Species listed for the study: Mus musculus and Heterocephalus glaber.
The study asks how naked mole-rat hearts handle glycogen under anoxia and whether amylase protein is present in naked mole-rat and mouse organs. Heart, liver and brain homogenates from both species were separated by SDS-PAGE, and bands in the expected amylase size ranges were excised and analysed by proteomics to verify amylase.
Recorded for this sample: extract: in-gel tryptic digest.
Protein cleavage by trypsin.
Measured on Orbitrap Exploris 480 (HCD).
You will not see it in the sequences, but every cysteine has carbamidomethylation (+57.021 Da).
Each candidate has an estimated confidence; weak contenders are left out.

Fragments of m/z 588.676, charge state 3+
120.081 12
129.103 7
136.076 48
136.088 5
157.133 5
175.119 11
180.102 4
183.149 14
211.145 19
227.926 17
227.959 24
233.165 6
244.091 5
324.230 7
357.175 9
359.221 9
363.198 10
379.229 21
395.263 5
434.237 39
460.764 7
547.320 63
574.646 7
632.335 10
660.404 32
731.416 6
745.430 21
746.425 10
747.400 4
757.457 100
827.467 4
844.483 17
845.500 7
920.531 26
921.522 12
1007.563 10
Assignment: LFKDQLVYPLLASTR
Confidence in the match: 99%
Molecular formula: C83H134N20O22; Calculated monoisotopic mass: 1762.9982 Da; Intensity explained: 78%; Bonds covered: 9 of 14; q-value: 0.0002; Neutral mass: 1763.006 Da
Peaks accounted for:
- immonium F, 120.081
- immonium Y, 136.076
- y1, 175.119
- int. PL-CO, 183.149
- int. PL, 211.145
- a2, 233.165
- int. DQ, 244.091
- int. PLL, 324.230
- int. DQL, 357.175
- y3, 363.198
- y7^2, 379.229
- int. PLLA, 395.263
- y4, 434.237
- y8^2, 460.764
- y5, 547.320
- b5, 632.335
- y6, 660.404
- b6, 745.430
- y7, 757.457
- b7-NH3, 827.467
- y8, 920.531
- b8, 1007.563